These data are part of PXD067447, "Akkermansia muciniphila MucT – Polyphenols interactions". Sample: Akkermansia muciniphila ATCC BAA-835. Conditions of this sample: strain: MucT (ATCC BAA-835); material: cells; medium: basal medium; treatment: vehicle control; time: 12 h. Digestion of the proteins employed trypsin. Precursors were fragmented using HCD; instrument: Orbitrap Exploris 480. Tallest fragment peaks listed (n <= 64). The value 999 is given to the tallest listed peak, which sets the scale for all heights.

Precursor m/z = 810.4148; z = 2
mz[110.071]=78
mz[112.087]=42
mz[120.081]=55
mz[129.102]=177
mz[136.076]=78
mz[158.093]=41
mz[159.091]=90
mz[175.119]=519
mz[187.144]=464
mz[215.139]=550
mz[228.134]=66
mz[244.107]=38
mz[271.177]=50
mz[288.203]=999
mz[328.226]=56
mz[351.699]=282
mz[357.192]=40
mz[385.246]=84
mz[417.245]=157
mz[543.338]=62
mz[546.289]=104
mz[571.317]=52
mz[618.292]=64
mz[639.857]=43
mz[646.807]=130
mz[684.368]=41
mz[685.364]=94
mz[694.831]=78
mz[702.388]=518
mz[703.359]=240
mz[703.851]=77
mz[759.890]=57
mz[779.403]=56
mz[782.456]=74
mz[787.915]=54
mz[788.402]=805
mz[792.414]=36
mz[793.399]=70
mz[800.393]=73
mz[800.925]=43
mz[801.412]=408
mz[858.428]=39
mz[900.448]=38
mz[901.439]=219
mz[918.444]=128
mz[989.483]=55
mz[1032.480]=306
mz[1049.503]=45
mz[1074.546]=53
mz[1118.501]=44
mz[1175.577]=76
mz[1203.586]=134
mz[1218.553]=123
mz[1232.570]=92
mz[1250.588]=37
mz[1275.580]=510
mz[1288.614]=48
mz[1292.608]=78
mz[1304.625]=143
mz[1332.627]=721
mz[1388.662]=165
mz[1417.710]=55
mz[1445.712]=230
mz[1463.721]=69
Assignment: TLIGWMTDREELR (confidence 0.99)
Modifications: none; Molecular formula: C70H114N20O22S; Theoretical neutral mass: 1618.8137 Da; Matched intensity: 73%; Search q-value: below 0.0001; From protein: DUF7088 domain-containing protein (Amuc_0005, B2UL63); Protein positions: 464-476; Neutral mass: 1618.815 Da
Matched peaks:
112.087: imm R-NH3
158.093: y1-NH3
159.091: imm W
175.119: y1
187.144: a2
215.139: b2
244.107: internal GW
271.177: y2-NH3
288.203: y2
328.226: b3
357.192: internal IGW
385.246: b4
417.245: y3
546.289: y4
618.292: y9++
646.807: y10++
685.364: y5-NH3
694.831: y11-NH3++
702.388: y5
759.890: y12++
800.393: y6-NH3
801.412: precursor-H2O++
900.448: y7-H2O
901.439: y7-NH3
918.444: b8
1032.480: y8-NH3
1049.503: y8
1074.546: b9
1203.586: b10
1218.553: y9-NH3
1275.580: y10-NH3
1292.608: y10
1304.625: a11
1332.627: b11
1388.662: y11-NH3
1417.710: a12
1445.712: b12